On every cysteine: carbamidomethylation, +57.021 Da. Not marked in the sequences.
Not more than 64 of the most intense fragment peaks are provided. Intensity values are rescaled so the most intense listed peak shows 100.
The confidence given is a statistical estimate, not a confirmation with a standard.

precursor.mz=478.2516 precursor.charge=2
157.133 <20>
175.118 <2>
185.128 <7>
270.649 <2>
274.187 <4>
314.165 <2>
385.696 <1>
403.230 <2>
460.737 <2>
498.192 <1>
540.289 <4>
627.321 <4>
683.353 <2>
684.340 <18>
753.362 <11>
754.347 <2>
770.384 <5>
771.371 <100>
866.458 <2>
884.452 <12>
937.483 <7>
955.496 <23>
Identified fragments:
  157.133 a2
  175.118 y1
  185.128 b2
  270.649 y4^2+
  274.187 y2
  314.165 y5^2+
  403.230 y3
  540.289 y4
  627.321 y5
  684.340 y6
  753.362 y7-H2O
  754.347 y7-NH3
  771.371 y7
  866.458 y8-H2O
  884.452 y8
  955.496 precursor
Proposed peptide: ALSGSHQ(deam)VR
Chance of being right: 99%
Alternatives: none close
Modifications: deamidation on Q7 | Chemical formula: C39H66N14O14 | Precursor error: +0.4 ppm | Intensity explained: 92% | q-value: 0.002 | Taxon: Drosophila melanogaster | Neutral mass: 954.489 Da

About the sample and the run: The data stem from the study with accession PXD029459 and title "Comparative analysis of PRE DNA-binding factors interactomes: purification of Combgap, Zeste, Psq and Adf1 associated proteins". The sample analysed here came from Drosophila melanogaster. Conditions of this sample: strain: S2 cells; material: nuclear extract; extract: immunoprecipitation eluate. Proteolytic enzyme: trypsin. What were the spectra measured on? Orbitrap Fusion Lumos.